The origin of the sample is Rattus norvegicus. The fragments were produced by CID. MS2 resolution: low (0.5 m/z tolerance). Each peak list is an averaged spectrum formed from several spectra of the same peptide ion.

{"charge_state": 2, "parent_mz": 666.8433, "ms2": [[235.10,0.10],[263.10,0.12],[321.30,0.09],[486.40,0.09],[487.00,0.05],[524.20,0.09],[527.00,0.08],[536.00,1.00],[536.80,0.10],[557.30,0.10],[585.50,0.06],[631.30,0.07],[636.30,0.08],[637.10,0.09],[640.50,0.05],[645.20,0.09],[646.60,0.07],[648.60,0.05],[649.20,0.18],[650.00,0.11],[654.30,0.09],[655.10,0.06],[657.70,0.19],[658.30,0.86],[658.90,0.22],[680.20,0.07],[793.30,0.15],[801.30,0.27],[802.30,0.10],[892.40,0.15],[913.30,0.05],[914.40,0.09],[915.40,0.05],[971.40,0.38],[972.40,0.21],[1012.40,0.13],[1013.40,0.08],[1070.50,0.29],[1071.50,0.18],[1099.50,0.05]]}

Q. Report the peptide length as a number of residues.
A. A total of 12 residues.

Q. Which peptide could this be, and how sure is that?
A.
  YVVGLEDHVSSK: 99%

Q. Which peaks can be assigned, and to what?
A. 235.10: a2, 263.10: b2, 321.30: y3, 486.40: y9++, 536.00: y10++, 557.30: y5, 585.50: y11++, 654.30: y6-H2O, 657.70: precursor-H2O++, 801.30: y7, 802.30: y7 isotope, 913.30: b8, 914.40: y8, 915.40: y8 isotope, 971.40: y9, 972.40: y9 isotope, 1012.40: b9, 1013.40: b9 isotope, 1070.50: y10, 1071.50: y10 isotope, 1099.50: b10